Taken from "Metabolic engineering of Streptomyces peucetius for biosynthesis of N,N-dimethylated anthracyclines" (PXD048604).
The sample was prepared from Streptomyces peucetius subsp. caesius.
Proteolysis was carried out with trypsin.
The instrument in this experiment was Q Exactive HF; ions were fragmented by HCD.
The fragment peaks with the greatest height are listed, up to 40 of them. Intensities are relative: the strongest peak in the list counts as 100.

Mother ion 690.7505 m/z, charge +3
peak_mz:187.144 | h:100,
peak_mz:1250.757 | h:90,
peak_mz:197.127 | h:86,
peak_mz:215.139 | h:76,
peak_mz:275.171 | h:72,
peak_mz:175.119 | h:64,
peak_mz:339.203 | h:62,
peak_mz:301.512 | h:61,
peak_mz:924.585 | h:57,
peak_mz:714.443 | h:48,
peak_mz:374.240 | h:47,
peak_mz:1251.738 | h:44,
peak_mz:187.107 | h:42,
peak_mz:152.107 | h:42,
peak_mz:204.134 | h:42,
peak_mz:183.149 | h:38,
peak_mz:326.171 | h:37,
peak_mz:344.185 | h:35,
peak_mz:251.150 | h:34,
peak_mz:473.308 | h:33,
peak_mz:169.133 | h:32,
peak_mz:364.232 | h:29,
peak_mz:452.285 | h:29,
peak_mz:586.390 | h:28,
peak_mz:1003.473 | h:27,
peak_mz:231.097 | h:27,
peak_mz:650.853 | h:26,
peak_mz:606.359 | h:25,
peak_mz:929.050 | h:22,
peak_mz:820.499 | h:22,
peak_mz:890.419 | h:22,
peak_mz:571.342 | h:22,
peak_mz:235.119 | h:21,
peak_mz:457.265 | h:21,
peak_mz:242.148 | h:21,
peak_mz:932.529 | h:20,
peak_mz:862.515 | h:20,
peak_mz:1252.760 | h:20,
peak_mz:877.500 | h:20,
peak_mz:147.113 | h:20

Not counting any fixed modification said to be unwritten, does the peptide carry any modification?
Nope.

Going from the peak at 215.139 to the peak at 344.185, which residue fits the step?
The interval measures 129.046 and matches glutamate (E), residue mass 129.043.

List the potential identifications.
1. LTELLLHPTQPIQIVVAGK, probability 0.99

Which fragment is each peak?
147.113 y(1) | 187.107 y(2)-NH3 | 187.144 a(2) | 197.127 b(2)-H2O | 204.134 y(2) | 215.139 b(2) | 231.097 int(TE) | 235.119 int(HP) | 242.148 int(IQ) | 251.150 int(LH) | 275.171 y(3) | 326.171 b(3)-H2O | 339.203 int(QPI) | 344.185 b(3) | 364.232 int(LLH) | 374.240 y(4) | 452.285 int(PIQI) | 457.265 b(4) | 473.308 y(5) | 586.390 y(6) | 714.443 y(7) | 820.499 b(7) | 924.585 y(9) | 1250.757 y(12)

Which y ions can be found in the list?
y1, y2, y3, y4, y5, y6, y7, y9 and y12.